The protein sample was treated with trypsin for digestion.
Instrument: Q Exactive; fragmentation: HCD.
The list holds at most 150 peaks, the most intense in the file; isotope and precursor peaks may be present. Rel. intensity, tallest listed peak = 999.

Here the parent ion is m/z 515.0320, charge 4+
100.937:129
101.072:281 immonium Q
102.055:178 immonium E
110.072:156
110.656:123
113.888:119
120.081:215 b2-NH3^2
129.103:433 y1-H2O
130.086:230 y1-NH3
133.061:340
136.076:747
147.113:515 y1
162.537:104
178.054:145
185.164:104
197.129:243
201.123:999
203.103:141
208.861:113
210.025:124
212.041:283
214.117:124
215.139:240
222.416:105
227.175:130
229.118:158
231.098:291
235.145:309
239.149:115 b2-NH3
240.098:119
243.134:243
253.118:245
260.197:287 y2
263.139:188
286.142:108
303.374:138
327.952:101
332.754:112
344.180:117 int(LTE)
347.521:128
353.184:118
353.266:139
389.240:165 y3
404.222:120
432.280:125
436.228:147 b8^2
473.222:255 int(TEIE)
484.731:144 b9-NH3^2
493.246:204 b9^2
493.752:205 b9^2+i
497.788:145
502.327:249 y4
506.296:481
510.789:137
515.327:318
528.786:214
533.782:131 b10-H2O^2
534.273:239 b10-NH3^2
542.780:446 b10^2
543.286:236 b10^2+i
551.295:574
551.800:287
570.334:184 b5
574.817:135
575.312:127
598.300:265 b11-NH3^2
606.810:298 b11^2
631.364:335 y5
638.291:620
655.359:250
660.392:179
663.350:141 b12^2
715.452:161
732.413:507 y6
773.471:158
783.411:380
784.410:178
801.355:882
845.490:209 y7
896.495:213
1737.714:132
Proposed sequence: VRGEKPGM(ox)NVQLTEIEIK
Assignment confidence: 98%
Alternative assignments: n/a
Mods: oxidation on M8; Error: +0.1 ppm; Neutral mass: 2056.099 Da